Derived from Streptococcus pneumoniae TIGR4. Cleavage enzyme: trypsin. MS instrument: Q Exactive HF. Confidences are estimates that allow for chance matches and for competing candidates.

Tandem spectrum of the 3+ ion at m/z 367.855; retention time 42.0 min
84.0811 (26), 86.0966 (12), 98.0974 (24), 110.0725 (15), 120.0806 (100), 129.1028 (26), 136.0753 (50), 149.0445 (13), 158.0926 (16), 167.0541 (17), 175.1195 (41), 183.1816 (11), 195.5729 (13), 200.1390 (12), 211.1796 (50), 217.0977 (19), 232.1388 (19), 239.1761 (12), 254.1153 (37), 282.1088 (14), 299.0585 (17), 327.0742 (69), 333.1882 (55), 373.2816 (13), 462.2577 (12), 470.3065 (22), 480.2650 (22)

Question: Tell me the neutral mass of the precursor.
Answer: Subtract 1.00728 from the m/z and multiply the result by 3: 1100.543 Da.

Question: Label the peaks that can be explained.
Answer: y1 = 175.1195, y2 = 232.1388, y3 = 333.1882, y4 = 480.2650, b2 = 200.1390, y1-NH3 = 158.0926, imm(K-NH3) = 84.0811, imm(F) = 120.0806, imm(Y) = 136.0753

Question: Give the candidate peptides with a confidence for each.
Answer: AKVC(cam)YFTGR (99%)

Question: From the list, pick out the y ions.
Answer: y1, y2, y3 and y4.

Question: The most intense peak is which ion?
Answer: At m/z 120.0806: imm(F), corresponding to the immonium ion of phenylalanine.